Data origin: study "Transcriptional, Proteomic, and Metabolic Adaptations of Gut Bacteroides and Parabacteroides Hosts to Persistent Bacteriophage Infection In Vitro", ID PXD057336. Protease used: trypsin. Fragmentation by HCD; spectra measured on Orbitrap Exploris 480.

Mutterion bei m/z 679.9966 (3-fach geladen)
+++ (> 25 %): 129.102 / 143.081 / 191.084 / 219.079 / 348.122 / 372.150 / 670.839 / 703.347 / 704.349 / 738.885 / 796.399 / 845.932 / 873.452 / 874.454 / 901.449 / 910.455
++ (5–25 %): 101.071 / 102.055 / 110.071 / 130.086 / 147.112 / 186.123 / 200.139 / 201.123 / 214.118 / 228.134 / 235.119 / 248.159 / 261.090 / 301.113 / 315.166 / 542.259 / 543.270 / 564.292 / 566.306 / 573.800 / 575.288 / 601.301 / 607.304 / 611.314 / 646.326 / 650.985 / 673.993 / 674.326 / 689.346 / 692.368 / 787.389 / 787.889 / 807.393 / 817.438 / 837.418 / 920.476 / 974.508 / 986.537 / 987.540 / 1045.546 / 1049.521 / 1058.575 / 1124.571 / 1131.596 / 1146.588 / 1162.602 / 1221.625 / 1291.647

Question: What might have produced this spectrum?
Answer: SMEVDGKEIEIDRSNSTK
Estimated probability: 99%

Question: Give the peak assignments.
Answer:
ion	m/z
imm. E	102.055
y1-18	129.102
y1-17	130.086
y1	147.112
internal-GK	186.123
a2	191.084
b2	219.079
y2	248.159
internal-ME	261.090
internal-GKE	315.166
b3	348.122
y15^3+	564.292
y16^3+	607.304
y11^2+	646.326
y17^3+	650.985
precursor-18^3+	673.993
precursor-17^3+	674.326
y6	692.368
y13^2+	738.885
y14-18^2+	787.389
y14-17^2+	787.889
y14^2+	796.399
y7	807.393
y15-17^2+	837.418
y15^2+	845.932
y16-18^2+	901.449
y16^2+	910.455
y8	920.476
y9	1049.521
y10	1162.602
y11	1291.647
Probably mixed in: DGQAIGIGAGQQSR/2 at m/z 679.34, with b3 301.113, b4 372.150, b6 542.259, y5 575.288, y7 703.347, y9 873.452, y10 986.537